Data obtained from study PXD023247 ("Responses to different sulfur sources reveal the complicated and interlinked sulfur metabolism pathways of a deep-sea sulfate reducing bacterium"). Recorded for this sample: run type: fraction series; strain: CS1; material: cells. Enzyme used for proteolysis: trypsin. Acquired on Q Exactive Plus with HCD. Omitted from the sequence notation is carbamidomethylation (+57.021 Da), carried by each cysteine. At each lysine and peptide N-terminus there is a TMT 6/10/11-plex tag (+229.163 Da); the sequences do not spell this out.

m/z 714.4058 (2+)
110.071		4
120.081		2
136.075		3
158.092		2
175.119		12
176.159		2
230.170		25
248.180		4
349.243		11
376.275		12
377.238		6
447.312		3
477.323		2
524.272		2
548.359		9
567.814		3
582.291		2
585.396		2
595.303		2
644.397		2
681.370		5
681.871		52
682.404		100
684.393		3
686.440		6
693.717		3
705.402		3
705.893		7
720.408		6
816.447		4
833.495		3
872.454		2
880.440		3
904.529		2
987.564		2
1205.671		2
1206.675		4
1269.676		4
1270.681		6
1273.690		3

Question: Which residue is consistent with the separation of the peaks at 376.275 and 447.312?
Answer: The difference is 71.037, which corresponds to alanine (A), residue mass 71.037.

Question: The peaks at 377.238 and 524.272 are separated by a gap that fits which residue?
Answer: Observed 147.034, residue mass 147.035, matched to methionine (M) with oxidation.

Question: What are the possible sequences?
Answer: FM[Oxidation]AIGDTAK (very high)

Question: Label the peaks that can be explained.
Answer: 376.275 (y1) | 447.312 (y2) | 548.359 (y3) | 720.408 (y5) | 833.495 (y6) | 904.529 (y7) | 377.238 (b1) | 524.272 (b2) | 880.440 (b6) | 987.564 (y8-CH4SO) | 644.397 (b4-CH4SO) | 816.447 (b6-CH4SO) | 349.243 (a1) | 682.404 (precursor-CH4SO++) | 705.893 (precursor-NH3++) | 120.081 (imm F) | 230.170 (intact tag)

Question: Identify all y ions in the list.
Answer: y1, y2, y3, y5, y6 and y7.

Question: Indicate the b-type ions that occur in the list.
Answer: b1, b2 and b6.